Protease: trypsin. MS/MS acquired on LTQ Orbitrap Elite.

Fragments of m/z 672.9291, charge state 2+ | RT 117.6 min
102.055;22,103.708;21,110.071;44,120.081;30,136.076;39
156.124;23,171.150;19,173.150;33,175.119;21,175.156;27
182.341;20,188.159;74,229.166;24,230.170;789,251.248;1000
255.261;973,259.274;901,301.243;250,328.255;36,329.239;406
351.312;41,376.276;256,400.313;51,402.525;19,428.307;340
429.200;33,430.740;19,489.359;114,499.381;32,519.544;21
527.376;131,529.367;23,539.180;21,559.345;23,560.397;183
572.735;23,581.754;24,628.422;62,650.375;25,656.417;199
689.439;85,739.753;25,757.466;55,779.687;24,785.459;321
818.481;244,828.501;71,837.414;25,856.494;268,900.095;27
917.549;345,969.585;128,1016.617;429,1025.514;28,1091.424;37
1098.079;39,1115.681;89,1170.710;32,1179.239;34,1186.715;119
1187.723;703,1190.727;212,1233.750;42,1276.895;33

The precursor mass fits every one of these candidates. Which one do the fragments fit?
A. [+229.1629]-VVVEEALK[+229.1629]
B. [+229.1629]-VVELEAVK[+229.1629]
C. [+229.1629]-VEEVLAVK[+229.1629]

Candidate A. A count of matched b and y ions gives 14 for A, 6 for B and 4 for C.

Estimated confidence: confident
Ions assigned: y1 = 376.276, y2 = 489.359, y3 = 560.397, y4 = 689.439, y5 = 818.481, y6 = 917.549, y7 = 1016.617, b1 = 329.239, b2 = 428.307, b3 = 527.376, b4 = 656.417, b5 = 785.459, b6 = 856.494, b7 = 969.585, a1 = 301.243, a2 = 400.313, a3 = 499.381, a4 = 628.422, a5 = 757.466, a6 = 828.501, internal-VEEA = 429.200, imm. E = 102.055, cleaved tag = 230.170